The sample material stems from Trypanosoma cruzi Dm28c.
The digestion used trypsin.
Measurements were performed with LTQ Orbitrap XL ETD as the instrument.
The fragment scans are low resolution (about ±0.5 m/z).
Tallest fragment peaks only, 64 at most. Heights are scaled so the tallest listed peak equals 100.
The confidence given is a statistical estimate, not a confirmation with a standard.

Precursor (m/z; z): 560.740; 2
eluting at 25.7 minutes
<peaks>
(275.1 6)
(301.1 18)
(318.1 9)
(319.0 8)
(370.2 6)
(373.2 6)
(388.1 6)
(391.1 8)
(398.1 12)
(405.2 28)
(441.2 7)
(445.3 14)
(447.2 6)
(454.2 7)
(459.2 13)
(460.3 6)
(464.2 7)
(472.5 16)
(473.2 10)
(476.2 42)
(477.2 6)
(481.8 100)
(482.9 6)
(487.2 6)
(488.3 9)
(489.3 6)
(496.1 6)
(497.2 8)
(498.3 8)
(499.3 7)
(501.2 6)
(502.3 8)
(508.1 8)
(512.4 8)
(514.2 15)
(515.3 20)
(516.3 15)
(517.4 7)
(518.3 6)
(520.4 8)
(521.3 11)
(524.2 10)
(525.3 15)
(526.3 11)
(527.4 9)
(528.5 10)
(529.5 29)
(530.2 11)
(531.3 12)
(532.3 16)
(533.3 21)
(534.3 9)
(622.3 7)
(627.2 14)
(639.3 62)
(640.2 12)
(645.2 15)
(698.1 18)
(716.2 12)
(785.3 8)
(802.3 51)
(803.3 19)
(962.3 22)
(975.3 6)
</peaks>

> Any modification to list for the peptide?
Yes, this peptide has carbamidomethylation on C3.

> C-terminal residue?
The residue is lysine (K).

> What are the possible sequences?
GTC[Carbamidomethyl]YYASGNK
Confidence in the match: 99%

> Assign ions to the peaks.
318.1 y(3), 405.2 y(4), 476.2 y(5), 639.3 y(6), 802.3 y(7), 962.3 y(8), 481.8 y(8)²⁺, 532.3 y(9)²⁺, 319.0 b(3), 645.2 b(5), 716.2 b(6), 388.1 y(4)-NH3, 622.3 y(6)-NH3, 301.1 b(3)-H2O, 464.2 b(4)-H2O, 627.2 b(5)-H2O, 698.1 b(6)-H2O, 454.2 a(4), 785.3 b(7)-H2O or y(7)-NH3, 477.2 y(5) M+1, 640.2 y(6) M+1